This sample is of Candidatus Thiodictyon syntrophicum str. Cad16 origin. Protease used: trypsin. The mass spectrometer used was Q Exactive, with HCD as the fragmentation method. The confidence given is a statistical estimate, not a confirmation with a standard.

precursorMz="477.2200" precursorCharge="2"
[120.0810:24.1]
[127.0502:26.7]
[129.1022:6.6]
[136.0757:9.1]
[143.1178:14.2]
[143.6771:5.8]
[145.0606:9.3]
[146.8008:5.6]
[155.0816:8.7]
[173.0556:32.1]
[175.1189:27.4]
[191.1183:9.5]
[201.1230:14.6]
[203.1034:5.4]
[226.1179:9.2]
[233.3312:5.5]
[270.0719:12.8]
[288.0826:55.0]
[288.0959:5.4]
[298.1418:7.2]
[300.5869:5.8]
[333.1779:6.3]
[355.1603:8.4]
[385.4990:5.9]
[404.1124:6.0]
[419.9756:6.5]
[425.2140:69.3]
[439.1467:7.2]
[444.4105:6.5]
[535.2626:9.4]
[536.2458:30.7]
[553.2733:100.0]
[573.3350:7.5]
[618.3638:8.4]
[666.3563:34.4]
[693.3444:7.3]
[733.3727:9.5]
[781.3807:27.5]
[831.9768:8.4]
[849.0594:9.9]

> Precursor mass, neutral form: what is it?
M = (m/z − 1.00728) × 2 = 952.425 Da.

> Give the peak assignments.
136.08 -> imm Y; 145.06 -> a2; 173.06 -> b2; 175.12 -> y1; 270.07 -> b3-H2O; 288.08 -> b3; 425.21 -> y3; 535.26 -> y4-H2O; 536.25 -> y4-NH3; 553.27 -> y4; 666.36 -> y5; 781.38 -> y6

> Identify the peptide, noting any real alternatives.
GDDLQSYR, 99%

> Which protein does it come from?
Capsular biosynthesis protein (THSYN_24190, A0A2K8UHB7), residues 17 to 24.

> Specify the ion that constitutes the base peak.
m/z 553.2733 is identified as y4, representing the last 4 residues (QSYR), charge 1+.